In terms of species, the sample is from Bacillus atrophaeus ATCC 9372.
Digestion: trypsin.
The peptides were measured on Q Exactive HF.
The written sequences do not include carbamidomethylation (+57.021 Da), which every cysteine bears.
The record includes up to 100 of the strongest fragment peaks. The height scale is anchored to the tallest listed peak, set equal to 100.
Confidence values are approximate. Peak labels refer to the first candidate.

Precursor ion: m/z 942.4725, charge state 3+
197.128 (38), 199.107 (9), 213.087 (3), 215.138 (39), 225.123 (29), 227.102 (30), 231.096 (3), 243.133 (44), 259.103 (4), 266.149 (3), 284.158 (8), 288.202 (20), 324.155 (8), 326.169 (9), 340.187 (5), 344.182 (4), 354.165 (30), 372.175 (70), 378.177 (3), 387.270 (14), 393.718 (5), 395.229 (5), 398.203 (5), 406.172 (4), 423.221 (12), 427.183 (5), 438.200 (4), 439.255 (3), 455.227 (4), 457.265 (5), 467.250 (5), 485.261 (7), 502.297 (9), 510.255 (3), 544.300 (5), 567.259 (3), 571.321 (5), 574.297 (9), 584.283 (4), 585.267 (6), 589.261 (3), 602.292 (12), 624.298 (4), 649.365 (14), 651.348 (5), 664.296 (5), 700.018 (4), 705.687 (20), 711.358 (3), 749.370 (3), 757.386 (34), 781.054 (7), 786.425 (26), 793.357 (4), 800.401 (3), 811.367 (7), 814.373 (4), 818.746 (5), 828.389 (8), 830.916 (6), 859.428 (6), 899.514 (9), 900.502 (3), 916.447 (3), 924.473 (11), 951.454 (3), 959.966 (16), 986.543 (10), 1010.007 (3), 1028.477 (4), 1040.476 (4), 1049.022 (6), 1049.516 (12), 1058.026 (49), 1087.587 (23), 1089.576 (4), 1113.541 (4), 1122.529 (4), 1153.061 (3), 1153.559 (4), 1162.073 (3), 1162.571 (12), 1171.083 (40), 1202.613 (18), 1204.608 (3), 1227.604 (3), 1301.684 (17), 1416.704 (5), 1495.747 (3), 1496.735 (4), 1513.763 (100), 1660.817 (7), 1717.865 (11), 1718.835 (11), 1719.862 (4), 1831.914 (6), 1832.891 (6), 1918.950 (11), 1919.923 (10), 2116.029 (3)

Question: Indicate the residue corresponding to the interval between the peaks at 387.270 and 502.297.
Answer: The gap amounts to 115.027; the matching residue is aspartate (D) at residue mass 115.027.

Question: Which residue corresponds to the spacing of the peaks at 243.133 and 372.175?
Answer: The peaks are 129.042 apart, matching glutamate (E) with residue mass 129.043.

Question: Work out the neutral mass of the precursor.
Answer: It comes to 2824.396 Da, via (m/z − 1.00728) × 3.

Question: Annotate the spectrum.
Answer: y_2 = 288.202, y_3 = 387.270, y_4 = 502.297, y_5 = 649.365, y_6 = 786.425, y_6²⁺ = 393.718, y_7 = 899.514, y_8 = 986.543, y_9 = 1087.587, y_9²⁺ = 544.300, y_10 = 1202.613, y_11 = 1301.684, y_11²⁺ = 651.348, y_12 = 1416.704, y_13 = 1513.763, y_13²⁺ = 757.386, y_14 = 1660.817, y_14²⁺ = 830.916, y_15 = 1717.865, y_15²⁺ = 859.428, y_16 = 1831.914, y_16²⁺ = 916.447, y_17 = 1918.950, y_17²⁺ = 959.966, y_19²⁺ = 1058.026, y_20²⁺ = 1122.529, y_21²⁺ = 1171.083, y_22²⁺ = 1227.604, y_22³⁺ = 818.746, b_2 = 243.133, b_3 = 372.175, b_4 = 485.261, b_6 = 711.358, b_21²⁺ = 1162.571, y_13-H2O = 1495.747, y_13-NH3 = 1496.735, y_17-NH3²⁺ = 951.454, y_19-H2O²⁺ = 1049.022, y_19-NH3²⁺ = 1049.516, y_20-H2O²⁺ = 1113.541, y_21-H2O²⁺ = 1162.073, b_2-H2O = 225.123, b_3-H2O = 354.165, b_4-H2O = 467.250, b_21-H2O²⁺ = 1153.559, a_2 = 215.138, a_3 = 344.182, a_4 = 457.265, internal PV = 197.128, internal PE-CO = 199.107, internal PD = 213.087, internal PE = 227.102, internal SNG = 259.103, internal PVS-H2O = 266.149, internal PVS = 284.158, internal PEP = 324.155, internal EPV = 326.169, internal ELP = 340.187, internal PVSN = 398.203, internal SNGF = 406.172, internal PEPV = 423.221, internal PDVD = 427.183, internal PVSNG = 455.227, internal PEPVS = 510.255, internal PVSNGF = 602.292, internal PEPVSN = 624.298

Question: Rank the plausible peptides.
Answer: EIELPEPVSNGFPDVDTSIHFDVLR
ID confidence: high, 99%